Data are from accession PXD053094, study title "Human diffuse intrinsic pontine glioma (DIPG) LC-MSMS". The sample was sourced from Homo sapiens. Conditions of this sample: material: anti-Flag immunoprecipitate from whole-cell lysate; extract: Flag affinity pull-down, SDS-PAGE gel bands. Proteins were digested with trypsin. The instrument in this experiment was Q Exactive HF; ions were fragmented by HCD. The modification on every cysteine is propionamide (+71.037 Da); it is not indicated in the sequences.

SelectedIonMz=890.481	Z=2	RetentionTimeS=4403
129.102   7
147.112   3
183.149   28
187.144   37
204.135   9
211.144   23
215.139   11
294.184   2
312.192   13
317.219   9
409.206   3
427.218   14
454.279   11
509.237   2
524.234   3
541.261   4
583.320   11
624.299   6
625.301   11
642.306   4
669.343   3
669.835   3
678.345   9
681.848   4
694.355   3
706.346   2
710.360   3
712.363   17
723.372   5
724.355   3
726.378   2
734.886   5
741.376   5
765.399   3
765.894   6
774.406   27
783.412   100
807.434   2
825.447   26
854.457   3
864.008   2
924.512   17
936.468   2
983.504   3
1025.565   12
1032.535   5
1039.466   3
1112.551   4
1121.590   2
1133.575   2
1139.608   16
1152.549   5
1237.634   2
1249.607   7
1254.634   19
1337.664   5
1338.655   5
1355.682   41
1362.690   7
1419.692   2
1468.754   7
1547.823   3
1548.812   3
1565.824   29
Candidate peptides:
- TIPLTDNTVIEEHLGK | 99%
Modifications: none
Elemental formula: C78H130N20O27
Share of listed intensity explained: 84%
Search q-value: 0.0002
Taxon: Homo sapiens
Assigned peaks:
147.11  y1
204.14  y2
317.22  y3
454.28  y4
583.32  y5
712.36  y6
825.45  y7
924.51  y8
1025.57  y9
1139.61  y10
1254.63  y11
1355.68  y12
678.35  y12^2
1468.75  y13
734.89  y13^2
1565.82  y14
783.41  y14^2
215.14  b2
312.19  b3
129.10  y1-18
694.36  y6-18
807.43  y7-18
1121.59  y10-18
1337.66  y12-18
1338.66  y12-17
669.34  y12-18^2
669.84  y12-17^2
726.38  y13-17^2
774.41  y14-18^2
294.18  b3-18
723.37  b13-18^2
187.14  a2
183.15  int(IP-28)
211.14  int(IP)
427.22  int(PLTD)
509.24  int(IEEH)
541.26  int(PLTDN)
642.31  int(PLTDNT)